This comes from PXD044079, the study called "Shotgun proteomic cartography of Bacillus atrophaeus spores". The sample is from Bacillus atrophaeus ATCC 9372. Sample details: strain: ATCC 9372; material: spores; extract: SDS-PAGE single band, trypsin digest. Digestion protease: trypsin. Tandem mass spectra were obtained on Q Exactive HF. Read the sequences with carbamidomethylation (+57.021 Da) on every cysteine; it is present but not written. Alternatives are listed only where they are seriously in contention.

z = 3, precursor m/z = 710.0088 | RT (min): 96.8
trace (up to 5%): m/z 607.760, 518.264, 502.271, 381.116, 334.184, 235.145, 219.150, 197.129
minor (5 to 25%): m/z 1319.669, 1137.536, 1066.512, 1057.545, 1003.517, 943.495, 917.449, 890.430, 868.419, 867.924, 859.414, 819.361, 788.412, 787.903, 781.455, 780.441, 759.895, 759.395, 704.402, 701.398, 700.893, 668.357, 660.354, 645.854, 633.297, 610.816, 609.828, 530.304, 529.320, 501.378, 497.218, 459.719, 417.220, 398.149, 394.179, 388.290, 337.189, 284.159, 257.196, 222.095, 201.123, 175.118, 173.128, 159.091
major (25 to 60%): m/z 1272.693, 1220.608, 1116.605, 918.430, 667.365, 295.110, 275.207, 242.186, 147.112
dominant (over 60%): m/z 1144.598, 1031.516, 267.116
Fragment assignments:
ion	m/z
y1	175.12
a2	267.12
b2	295.11
y6²⁺	334.18
b3	394.18
y4	417.22
y5	530.30
y10²⁺	610.82
y11²⁺	660.35
y6	667.37
y13²⁺	759.40
y13²⁺ iso1	759.90
y7	780.44
y14²⁺	787.90
y15-NH3²⁺	859.41
y15²⁺	867.92
y15²⁺ iso1	868.42
y16²⁺	917.45
y8	943.50
y9	1057.55
y10	1220.61
y11	1319.67
Putative peptide: MYVCGPTVYNYIHIGNAR 99%
Theoretical neutral mass: 2127.0030 Da | Intensity explained: 36% | Cleavages seen: 13 of 17 | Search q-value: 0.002 | Neutral mass: 2127.005 Da | Stretches of unproven order: M1-Y2, P6-T7, G15-A17